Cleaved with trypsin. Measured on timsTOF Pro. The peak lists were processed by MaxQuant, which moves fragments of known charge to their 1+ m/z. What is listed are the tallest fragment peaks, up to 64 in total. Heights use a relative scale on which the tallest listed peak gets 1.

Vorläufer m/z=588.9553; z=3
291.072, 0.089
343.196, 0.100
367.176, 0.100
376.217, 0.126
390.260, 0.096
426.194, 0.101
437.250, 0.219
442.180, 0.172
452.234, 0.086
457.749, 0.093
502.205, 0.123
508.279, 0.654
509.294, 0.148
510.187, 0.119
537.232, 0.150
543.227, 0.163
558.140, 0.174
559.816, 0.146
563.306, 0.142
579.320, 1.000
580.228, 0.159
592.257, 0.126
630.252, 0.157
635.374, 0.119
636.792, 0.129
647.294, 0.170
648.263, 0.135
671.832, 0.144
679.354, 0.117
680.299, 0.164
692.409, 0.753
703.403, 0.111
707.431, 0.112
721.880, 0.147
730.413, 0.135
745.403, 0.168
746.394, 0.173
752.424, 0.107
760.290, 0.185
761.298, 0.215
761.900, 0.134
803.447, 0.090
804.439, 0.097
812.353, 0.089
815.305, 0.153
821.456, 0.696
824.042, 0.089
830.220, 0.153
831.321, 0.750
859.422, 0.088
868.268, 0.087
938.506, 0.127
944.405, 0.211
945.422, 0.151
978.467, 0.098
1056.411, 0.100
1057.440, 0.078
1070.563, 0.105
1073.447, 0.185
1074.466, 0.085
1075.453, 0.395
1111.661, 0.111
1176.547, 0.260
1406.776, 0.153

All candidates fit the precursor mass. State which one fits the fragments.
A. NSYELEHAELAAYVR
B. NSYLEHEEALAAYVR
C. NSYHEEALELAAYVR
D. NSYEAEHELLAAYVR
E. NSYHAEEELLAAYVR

Option: C; peptide: NSYHEEALELAAYVR.

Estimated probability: 99%
Peak annotations: y3 at 437.250, b4 at 502.205, y4 at 508.279, b9++ at 537.232, y5 at 579.320, y6 at 692.409, b6 at 760.290, y7-H2O at 803.447, y7-NH3 at 804.439, y7 at 821.456, b7 at 831.321, b8 at 944.405, b9-NH3 at 1056.411, b9 at 1073.447